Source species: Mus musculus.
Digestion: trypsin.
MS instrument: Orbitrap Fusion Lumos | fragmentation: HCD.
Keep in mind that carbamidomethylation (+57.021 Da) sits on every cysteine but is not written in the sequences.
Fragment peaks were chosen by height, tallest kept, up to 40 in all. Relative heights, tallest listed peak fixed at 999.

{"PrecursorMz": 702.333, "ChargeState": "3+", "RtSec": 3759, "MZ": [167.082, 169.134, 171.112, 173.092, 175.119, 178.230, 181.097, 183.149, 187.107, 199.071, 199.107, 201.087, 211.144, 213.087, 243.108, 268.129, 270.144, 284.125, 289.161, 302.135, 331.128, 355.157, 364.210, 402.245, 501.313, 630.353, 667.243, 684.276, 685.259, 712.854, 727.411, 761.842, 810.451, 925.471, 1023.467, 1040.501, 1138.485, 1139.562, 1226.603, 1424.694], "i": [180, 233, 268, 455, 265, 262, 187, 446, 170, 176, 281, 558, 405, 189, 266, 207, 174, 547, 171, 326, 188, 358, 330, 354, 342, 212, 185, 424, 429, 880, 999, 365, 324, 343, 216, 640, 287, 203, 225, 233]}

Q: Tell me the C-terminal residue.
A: Arginine, symbol R.

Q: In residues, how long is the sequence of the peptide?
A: 19 residues in total.

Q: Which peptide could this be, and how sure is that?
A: AETAPLPTSVDDT(+79.97)PEVLNR, probability 99%

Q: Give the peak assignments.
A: 171.112 = PT-CO internal; 173.092 = a2; 175.119 = y1; 181.097 = PT-H2O internal; 183.149 = PL-CO internal; 187.107 = SV internal; 199.107 = PT internal; 201.087 = b2; 211.144 = PL internal; 270.144 = TAP internal; 284.125 = b3-H2O; 289.161 = y2; 302.135 = b3; 355.157 = b4-H2O; 364.210 = y6++; 402.245 = y3; 501.313 = y4; 630.353 = y5; 712.854 = y13-H3PO4++; 727.411 = y6; 761.842 = y13++; 810.451 = y7-H3PO4; 925.471 = y8-H3PO4; 1023.467 = y8; 1040.501 = y9-H3PO4; 1138.485 = y9; 1139.562 = y10-H3PO4; 1226.603 = y11-H3PO4; 1424.694 = y13-H3PO4